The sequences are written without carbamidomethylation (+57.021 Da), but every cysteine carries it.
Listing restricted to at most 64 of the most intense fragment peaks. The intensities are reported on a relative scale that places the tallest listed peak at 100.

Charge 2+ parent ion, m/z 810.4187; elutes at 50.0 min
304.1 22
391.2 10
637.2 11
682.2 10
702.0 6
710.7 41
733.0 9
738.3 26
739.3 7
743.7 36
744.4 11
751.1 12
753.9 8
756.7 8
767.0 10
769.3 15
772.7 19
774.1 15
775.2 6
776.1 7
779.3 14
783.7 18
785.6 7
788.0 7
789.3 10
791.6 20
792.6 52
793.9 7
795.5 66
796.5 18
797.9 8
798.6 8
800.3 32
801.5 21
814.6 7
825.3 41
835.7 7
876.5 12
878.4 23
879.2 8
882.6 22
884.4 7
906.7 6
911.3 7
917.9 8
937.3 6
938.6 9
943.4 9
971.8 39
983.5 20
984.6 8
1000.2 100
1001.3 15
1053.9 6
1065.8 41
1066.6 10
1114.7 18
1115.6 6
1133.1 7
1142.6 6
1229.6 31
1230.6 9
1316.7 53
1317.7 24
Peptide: AEVIRILSTMDSPST (near certain, 99%)
Elemental formula: C68H118N18O25S
Calculated monoisotopic mass: 1618.8236 Da
Error: -0.5 ppm
Share of listed intensity explained: 39%
Bonds covered: 8 of 14
Neutral mass: 1618.823 Da
Order taken from the database: A1-E2, V3-L7, P13-S14
Interpreted peaks: 304.1 -> y3 | 391.2 -> y4 | 637.2 -> y6 | 738.3 -> y7 | 825.3 -> y8 | 710.7 -> y13²⁺ | 795.5 -> b7 | 882.6 -> b8 | 983.5 -> b9 | 1114.7 -> b10 | 1229.6 -> b11 | 1316.7 -> b12 | 751.1 -> b14²⁺ | 739.3 -> y7 isotope | 796.5 -> b7 isotope | 984.6 -> b9 isotope | 1115.6 -> b10 isotope | 1230.6 -> b11 isotope | 1317.7 -> b12 isotope

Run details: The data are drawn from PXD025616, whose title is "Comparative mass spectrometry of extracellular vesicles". Species listed for the study: Homo sapiens and Mus musculus. Conditions of this sample: treatment: ITGAV immunoprecipitation; extract: anti-ITGAV pull-down with streptavidin magnetic beads. For digestion, trypsin was used. Precursors were fragmented using CID; instrument: Orbitrap Fusion Lumos. Low-resolution MS/MS; allow 0.5 m/z on fragment masses.